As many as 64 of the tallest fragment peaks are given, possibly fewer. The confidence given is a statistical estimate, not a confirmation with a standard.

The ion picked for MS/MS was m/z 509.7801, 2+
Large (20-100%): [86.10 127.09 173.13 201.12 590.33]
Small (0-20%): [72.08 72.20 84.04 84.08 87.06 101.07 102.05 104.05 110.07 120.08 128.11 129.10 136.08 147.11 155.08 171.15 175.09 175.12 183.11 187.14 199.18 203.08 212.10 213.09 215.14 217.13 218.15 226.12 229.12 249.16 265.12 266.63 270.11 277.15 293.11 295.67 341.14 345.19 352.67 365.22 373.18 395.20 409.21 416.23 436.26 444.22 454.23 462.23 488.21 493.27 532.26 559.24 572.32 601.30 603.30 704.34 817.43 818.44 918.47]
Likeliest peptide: SILDPGAFAK
Confidence: 0.99
Not ruled out: -
Calculated monoisotopic mass: 1017.5495 Da; Intensity explained: 66%; Backbone bonds with an ion: 7 of 9; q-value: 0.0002; Order taken from the database: S1-I2, L3-D4
Marked peaks: y1 (147.11); y2 (218.15); y3 (365.22); y4 (436.26); y5 (493.27); y6 (590.33); y6(2+) (295.67); y8 (818.44); b2 (201.12); y1-H2O (129.10); b2-H2O (183.11); a2 (173.13); internal PG-CO (127.09); internal PG (155.08); internal DP (213.09); internal PGA (226.12); internal LD (229.12); internal DPG (270.11); internal DPGA (341.14); internal PGAF (373.18); internal PGAFA (444.22); immonium K-NH3 (84.08); immonium L/I (86.10); immonium F (120.08)
Probable co-eluting peptide: AMLYETLTAHGYR (3+, m/z 509.25): y1 (175.12); b2 (203.08); y3 (395.20); y4 (532.26); y5 (603.30); y6 (704.34); y7 (817.43); y8 (918.47)

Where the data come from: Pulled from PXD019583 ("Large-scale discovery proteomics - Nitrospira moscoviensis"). Material from Nitrospira moscoviensis was analysed. Sample details: run type: fraction series; strain: M-1; genome: NZ_CP011801.1; material: cells; medium: NOB mineral salts medium with nitrite; setting: membrane bioreactor, steady state; extract: soluble protein fraction, high pH reversed-phase fractionated; fraction: high pH fraction 5. Digestion was done with trypsin. The spectra were recorded on Q Exactive.